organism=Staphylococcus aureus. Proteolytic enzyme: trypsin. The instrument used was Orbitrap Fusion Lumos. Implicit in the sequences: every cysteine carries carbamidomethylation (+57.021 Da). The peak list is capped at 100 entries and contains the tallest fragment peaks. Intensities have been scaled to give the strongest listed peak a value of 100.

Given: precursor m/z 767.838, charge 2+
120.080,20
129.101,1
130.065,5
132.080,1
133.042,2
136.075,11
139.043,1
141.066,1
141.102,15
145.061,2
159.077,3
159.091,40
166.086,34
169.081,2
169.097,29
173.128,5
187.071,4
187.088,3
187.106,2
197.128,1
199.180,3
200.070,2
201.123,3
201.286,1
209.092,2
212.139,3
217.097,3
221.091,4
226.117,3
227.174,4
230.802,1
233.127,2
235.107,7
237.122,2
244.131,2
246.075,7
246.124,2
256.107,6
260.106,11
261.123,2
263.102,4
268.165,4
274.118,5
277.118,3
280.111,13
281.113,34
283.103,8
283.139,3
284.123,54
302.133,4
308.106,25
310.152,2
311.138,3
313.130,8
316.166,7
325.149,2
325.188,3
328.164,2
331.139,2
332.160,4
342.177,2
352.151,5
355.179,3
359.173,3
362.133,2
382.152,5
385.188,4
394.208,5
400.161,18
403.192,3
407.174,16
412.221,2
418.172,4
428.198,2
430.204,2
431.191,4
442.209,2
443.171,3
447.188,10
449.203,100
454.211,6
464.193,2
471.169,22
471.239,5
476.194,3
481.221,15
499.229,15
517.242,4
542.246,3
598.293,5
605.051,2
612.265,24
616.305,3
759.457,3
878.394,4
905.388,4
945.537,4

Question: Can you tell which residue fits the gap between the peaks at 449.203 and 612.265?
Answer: Subtraction gives 163.062, which matches the residue mass of tyrosine (Y) (163.063).

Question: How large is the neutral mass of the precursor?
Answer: Evaluating 2 × (m/z − 1.00728) gives 1533.661 Da.

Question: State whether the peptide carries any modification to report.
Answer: Modifications to report: none.

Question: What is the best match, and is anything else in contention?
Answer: GSWSVVCFYPADF (confidence 99%)

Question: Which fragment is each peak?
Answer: 120.080 F immonium, 133.042 C(cam) immonium, 136.075 Y immonium, 141.102 int PA-CO, 145.061 b2+, 159.077 int AD-CO, 159.091 W immonium, 166.086 y1+, 169.097 int PA, 187.071 int AD, 187.106 int SV, 233.127 int YP-CO, 246.124 int SW-CO, 256.107 int SW-H2O, 260.106 int VC, 261.123 int YP, 263.102 y2-H2O+, 274.118 int SW, 280.111 int CF-CO, 281.113 y2+, 284.123 int PAD, 308.106 int CF, 311.138 int FY, 313.130 b3-H2O+, 331.139 b3+, 332.160 int YPA, 352.151 y3+, 359.173 int VVC, 400.161 b4-H2O+, 407.174 int VCF, 418.172 b4+, 431.191 y4-H2O+, 447.188 int YPAD, 449.203 y4+, 471.169 int CFY, 499.229 b5-H2O+, 517.242 b5+, 598.293 b6-H2O+, 612.265 y5+, 616.305 b6+, 905.388 b8-H2O+

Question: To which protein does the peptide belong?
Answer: Alkyl hydroperoxide reductase C (ahpC, P0A0B5), residues 33 to 45.

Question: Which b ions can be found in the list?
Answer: b2, b3, b4, b5 and b6.

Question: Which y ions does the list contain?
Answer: y1, y2, y3, y4 and y5.